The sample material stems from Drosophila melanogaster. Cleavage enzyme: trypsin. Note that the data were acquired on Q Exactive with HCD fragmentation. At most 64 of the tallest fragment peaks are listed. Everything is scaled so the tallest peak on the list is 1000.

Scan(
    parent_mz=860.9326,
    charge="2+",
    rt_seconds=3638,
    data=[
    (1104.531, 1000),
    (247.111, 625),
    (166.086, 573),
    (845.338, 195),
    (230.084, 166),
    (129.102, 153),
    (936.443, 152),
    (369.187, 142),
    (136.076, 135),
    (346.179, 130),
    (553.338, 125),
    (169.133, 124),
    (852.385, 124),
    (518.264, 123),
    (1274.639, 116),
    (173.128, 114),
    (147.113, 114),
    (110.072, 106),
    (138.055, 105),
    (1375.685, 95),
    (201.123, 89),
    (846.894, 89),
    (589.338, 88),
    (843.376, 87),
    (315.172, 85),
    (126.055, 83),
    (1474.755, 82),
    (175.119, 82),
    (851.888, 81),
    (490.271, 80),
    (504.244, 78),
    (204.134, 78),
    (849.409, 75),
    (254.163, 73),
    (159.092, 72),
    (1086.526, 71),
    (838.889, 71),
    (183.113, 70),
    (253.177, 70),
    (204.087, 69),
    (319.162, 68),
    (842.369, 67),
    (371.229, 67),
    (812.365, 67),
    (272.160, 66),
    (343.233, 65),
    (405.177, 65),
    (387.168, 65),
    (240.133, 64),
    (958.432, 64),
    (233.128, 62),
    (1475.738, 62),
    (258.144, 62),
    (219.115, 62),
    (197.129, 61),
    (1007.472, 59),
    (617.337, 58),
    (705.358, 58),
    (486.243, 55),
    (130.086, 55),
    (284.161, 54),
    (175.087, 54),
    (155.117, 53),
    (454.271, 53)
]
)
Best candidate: VM(+15.99)VTGLPASGSW(+15.99)QDLK
Probability: 70%
Measured neutral mass: 1719.851 Da
Annotated peaks:
129.10  y1-H2O
130.09  y1-NH3
147.11  y1
159.09  Imm-W
183.11  b2-CH4SO
219.12  a2
240.13  int(VTG-H2O)
247.11  b2
258.14  int(VTG)
272.16  int(TGL)
346.18  b3
371.23  int(VTGL)
405.18  int(M(+15.99)VTG)
486.24  b5-H2O
504.24  b5
553.34  b6-CH4SO
589.34  a6
617.34  b6
705.36  y5
849.41  y7
936.44  y8
1007.47  y9
1086.53  y10-H2O
1104.53  y10
1274.64  y12
1375.69  y13
1474.76  y14